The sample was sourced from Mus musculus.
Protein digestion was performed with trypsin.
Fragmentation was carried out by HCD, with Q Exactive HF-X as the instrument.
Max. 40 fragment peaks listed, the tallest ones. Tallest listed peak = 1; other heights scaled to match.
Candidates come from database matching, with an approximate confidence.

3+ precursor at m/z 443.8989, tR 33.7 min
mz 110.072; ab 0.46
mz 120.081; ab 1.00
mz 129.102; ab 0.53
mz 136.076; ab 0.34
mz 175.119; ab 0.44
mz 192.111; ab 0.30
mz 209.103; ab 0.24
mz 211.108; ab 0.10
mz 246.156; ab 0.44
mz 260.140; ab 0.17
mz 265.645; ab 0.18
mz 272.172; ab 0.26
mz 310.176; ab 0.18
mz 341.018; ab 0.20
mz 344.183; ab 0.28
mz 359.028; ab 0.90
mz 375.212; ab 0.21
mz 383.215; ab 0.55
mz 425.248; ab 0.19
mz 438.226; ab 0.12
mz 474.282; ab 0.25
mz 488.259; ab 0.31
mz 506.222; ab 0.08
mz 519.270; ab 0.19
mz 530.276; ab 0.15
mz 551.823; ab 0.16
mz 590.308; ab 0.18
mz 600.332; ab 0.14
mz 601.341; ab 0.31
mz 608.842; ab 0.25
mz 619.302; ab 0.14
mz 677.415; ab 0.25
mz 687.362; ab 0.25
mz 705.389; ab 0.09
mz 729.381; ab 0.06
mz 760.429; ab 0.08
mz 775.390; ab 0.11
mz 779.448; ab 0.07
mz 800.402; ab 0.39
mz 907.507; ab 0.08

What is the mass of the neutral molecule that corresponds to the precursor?
1328.675 Da, from (m/z − 1.00728) × 3.

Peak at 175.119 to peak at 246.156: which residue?
The gap amounts to 71.037; the matching residue is alanine (A) at residue mass 71.037.

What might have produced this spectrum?
AFRVPNDFHAR 0.99

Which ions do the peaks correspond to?
120.081 is imm. F, 383.215 is y3, 110.072 is imm. H, 246.156 is y2, 175.119 is y1, 800.402 is b7, 192.111 is y3++, 474.282 is b4, 209.103 is HA internal, 375.212 is b3, 265.645 is y4++, 530.276 is y4, 438.226 is parent-NH3+++

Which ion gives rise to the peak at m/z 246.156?
The peak at m/z 246.156 is y2: the last 2 residues (AR), charge 1+.